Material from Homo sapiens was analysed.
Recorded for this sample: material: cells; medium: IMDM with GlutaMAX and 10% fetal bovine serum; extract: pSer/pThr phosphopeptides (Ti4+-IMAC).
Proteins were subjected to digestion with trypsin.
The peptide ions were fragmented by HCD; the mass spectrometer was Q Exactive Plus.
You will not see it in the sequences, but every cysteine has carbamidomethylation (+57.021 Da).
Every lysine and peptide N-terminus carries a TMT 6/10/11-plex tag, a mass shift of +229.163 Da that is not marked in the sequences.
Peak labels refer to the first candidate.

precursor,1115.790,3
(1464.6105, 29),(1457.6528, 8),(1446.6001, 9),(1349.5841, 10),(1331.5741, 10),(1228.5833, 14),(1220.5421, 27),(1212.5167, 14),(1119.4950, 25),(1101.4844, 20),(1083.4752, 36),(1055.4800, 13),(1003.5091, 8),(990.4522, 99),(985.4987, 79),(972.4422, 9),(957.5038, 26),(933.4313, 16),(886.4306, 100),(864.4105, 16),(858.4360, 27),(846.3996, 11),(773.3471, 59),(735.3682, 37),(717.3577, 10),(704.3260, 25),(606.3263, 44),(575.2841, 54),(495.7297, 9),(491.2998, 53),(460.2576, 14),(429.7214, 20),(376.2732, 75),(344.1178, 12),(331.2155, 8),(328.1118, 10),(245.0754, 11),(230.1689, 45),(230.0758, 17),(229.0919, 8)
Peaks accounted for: 376.27: y1 +K, 491.30: y2 +D, 606.33: y3 +D, 735.37: y4 +E, 864.41: y5 +E, 331.22: b1 +T, 460.26: b2 +E, 575.28: b3 +D, 704.33: b4 +E, 1083.48: b7 +S[+79.9663]LV, 1212.52: b8 +E, 717.36: y4-18, 846.40: y5-18, 933.43: y6-98, 990.45: y7-98, 495.73: y7-98^2, 1119.50: y8-98, 1220.54: y9-98, 1349.58: y10-98, 1464.61: y11-98, 773.35: b5-98, 886.43: b6-98, 985.50: b7-98, 1228.58: b9-98, 1457.65: b11-98, 1055.48: a7, 229.09: NN internal, 230.08: ND internal, 245.08: ED internal, 344.12: NND internal, 230.17: tag ion
Peptide call: TEDES[+79.9663]LVENNDNIDETEGS[+79.9663]EEDDK picked at isotope +1 (99%)
Chemical formula: C122[13C]8H206N30[15N]2O66P2
Calculated monoisotopic mass: 3343.3431 Da
Precursor neutral mass: 3344.348 Da (M+1 peak)
Residues the ladder does not order: S5-V7, N9-S19